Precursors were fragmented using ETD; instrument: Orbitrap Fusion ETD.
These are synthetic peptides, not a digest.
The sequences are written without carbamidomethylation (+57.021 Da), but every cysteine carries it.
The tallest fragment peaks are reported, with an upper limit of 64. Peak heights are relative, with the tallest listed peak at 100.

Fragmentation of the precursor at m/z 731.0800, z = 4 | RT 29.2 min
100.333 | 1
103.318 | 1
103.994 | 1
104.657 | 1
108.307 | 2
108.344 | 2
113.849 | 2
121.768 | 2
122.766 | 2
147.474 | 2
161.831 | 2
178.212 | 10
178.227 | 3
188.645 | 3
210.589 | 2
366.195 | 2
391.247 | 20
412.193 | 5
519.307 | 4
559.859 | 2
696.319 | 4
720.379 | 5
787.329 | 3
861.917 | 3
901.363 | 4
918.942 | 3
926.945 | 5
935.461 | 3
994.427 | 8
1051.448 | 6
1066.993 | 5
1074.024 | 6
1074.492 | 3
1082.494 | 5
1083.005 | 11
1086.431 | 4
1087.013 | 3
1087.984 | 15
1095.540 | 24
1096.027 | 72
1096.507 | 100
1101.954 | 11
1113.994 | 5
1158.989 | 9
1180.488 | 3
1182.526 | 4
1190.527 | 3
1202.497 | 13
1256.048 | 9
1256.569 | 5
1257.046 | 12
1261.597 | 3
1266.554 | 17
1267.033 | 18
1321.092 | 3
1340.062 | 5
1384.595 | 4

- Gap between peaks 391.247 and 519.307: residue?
  Between the peaks lies a gap of 128.060, matching glutamine (Q), for which the residue mass is 128.059.

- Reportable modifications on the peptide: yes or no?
  Yes, it bears oxidation on M8.

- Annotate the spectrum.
  m/z 391.247: z3 +FIK
m/z 519.307: z4 +Q
m/z 720.379: z6 +NS
m/z 935.461: z8 +NT
m/z 861.917: z16++
m/z 918.942: z17++ +N
m/z 1113.994: z20++ +NEM(ox)
m/z 1182.526: z21++ +H
m/z 1256.048: z22++ +F
m/z 1384.595: z24++ +EQ
m/z 412.193: c3 +HEQ
m/z 696.319: c5 +FH
m/z 1086.431: c8 +NEM(ox)
m/z 787.329: c12++
m/z 901.363: c15++ +GGN
m/z 994.427: c17++ +SV
m/z 1051.448: c18++ +N
m/z 1101.954: c19++ +T
m/z 1158.989: c20++ +N
m/z 1202.497: c21++ +S
m/z 1266.554: c22++ +Q
m/z 1340.062: c23++ +F

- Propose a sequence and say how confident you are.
  HEQFHNEM(ox)NFPEGGNSVNTNSQFIK (confidence 99%)

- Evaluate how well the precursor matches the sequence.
  Against the calculated m/z of 731.0781, the error is +2.5 ppm.